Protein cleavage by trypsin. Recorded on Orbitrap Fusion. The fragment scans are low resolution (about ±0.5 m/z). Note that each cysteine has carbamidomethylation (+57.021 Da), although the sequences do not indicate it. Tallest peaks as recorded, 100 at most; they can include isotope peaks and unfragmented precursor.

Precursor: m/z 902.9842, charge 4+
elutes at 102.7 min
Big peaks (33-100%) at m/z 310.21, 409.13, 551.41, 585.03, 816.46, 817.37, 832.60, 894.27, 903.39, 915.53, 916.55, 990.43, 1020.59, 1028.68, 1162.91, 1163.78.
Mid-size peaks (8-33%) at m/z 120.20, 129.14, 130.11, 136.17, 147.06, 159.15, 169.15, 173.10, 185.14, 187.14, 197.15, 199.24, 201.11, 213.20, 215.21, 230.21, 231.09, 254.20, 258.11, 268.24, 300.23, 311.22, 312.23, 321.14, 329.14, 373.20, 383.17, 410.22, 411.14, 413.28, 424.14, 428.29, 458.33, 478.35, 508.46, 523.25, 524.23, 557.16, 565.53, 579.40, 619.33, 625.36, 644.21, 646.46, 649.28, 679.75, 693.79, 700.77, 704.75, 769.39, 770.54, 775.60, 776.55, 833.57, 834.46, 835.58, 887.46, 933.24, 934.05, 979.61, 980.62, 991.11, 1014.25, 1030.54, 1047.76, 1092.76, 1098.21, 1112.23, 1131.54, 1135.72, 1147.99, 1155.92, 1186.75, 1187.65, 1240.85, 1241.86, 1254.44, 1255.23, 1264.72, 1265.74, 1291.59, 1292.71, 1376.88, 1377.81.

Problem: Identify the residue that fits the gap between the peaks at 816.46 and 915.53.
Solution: The spacing comes out at 99.07. That corresponds to valine (V), residue mass 99.07.

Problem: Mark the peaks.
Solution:
147.06: y1+ +K
310.21: y2+ +Y
409.13: y3+ +V
508.46: y4+ +V
579.40: y5+ +A
832.60: y8+ +GPV
979.61: y9+ +F
1092.76: y10+ +L
933.24: y16++
990.43: y17++ +N
1047.76: y18++ +D
1112.23: y19++ +E
1162.91: y20++ +T
1240.85: y22++ +GV
1291.59: y23++ +T
1020.59: y28+++
551.41: b5+
373.20: b7++ +PP
816.46: b8+ +A
915.53: b9+ +V
458.33: b9++
1028.68: b10+ +L
565.53: b11++ +T
1186.75: b12+ +G
169.15: b2-NH3+
129.14: y1-H2O+ or b3++
775.60: y7+ or y20+++
120.20: immonium F
136.17: immonium Y
817.37: b8+ isotope
833.57: y8+ isotope
916.55: b9+ isotope
1187.65: b12+ isotope

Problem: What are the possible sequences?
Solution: KGAFFPPAVLTGVTEDNPVYRQELFGPVAVVYK
Certainty: 99%